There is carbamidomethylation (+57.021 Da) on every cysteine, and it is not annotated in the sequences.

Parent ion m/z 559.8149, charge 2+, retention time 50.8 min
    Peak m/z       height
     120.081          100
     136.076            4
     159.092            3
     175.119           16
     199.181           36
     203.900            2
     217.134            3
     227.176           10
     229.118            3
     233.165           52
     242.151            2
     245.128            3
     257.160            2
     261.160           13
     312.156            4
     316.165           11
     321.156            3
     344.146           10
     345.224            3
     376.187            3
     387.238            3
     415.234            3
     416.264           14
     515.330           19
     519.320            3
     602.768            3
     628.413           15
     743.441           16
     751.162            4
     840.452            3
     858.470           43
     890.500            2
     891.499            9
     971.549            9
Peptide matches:
1. FLDDLVAAVR (0.99)
Calculated monoisotopic mass: 1117.6132 Da | Mass error: +1.9 ppm | Cleavages seen: 8 of 9 | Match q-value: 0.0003 | Measured neutral mass: 1117.615 Da | Order not fixed by the main ion series: A8-V9
Fragment ions:
120.08,imm(F)
233.17,a2
858.47,y8
515.33,y5
743.44,y7
175.12,y1
628.41,y6
416.26,y4
261.16,b2
344.15,internal-LDD
971.55,y9
376.19,b3
345.22,y3
229.12,internal-LD
840.45,y8-H2O
242.15,internal-VAA
257.16,y2-NH3

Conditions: Organism: Macrostomum lignano. Digested with trypsin. The fragmentation method was HCD, and the measurements were made on Q Exactive.